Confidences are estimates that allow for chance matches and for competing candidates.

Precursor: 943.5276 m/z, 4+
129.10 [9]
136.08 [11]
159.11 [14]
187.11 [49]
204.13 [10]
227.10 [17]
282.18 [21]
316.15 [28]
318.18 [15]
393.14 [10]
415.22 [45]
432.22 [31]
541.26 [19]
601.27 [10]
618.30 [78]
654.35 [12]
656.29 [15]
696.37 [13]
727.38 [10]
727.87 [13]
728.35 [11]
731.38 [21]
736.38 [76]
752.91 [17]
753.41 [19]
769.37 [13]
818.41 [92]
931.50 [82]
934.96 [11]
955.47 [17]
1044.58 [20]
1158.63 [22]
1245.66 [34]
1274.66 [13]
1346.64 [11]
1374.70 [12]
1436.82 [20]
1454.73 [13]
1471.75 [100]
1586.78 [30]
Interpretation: KASLPNLSHVTENLIIGAFVTEPQIIQERPLTNK
Posterior probability: 0.60
Observed mass: 3770.081 Da
Assigned peaks: 129.10: y1-H2O | 696.37: b13^2+ | 752.91: b14^2+ | 753.41: b14^2+ isotope | 931.50: b9-NH3 | 1044.58: b20-NH3^2+ | 1374.70: b13-NH3 | 1436.82: y12
Likely co-fragmented peptide: VSIDPESNIISIWNNGK, charge 2, m/z 943.49; its peaks: 187.11: b2 | 204.13: y2 | 318.18: y3 | 415.22: b4 | 432.22: y4 | 618.30: y5 | 731.38: y6 | 818.41: y7 | 955.47: b9 | 1158.63: y10 | 1245.66: y11 | 1471.75: y13 | 1586.78: y14

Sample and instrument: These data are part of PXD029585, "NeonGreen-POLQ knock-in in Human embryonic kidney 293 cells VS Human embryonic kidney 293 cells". Sample source (organism): Homo sapiens. Protease: trypsin. Peptides were fragmented with HCD and the spectra were recorded on Orbitrap Exploris 480.